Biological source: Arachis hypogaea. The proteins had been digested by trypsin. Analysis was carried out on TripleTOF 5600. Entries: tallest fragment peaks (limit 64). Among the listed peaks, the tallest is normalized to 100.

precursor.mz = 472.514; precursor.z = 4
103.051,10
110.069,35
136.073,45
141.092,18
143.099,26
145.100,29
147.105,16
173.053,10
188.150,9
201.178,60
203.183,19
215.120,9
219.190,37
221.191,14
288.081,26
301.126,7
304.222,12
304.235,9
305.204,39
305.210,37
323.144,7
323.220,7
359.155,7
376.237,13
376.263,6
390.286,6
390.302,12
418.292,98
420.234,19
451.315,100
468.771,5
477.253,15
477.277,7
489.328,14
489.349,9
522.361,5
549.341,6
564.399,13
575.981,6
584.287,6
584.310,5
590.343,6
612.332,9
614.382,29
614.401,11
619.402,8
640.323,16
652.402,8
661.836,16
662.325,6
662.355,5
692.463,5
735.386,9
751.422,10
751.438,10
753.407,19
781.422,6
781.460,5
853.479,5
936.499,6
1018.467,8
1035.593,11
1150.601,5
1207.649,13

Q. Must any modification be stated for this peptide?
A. Yes. To report: an iTRAQ 8-plex tag on the N-terminus and an iTRAQ 8-plex tag on K11.

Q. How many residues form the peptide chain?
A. 11 residues.

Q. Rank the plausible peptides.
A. {"(itraq8)-LFDGDVGQHYK(itraq8)": 0.99}

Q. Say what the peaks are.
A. 451.315 [y1]; 418.292 [b1]; 136.073 [Y immonium]; 110.069 [H immonium]; 614.382 [y2]; 288.081 [DGD internal]; 661.836 [y9^2]; 1207.649 [y8]; 390.302 [a1]; 1035.593 [y6]; 751.438 [y3]; 652.402 [a3]; 323.144 [GQH internal]; 468.771 [y5^2]; 1150.601 [y7]

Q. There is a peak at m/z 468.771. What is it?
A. The peak at m/z 468.771 is the ion y5^2, which here means the last 5 residues (GQHYK), charge 2+.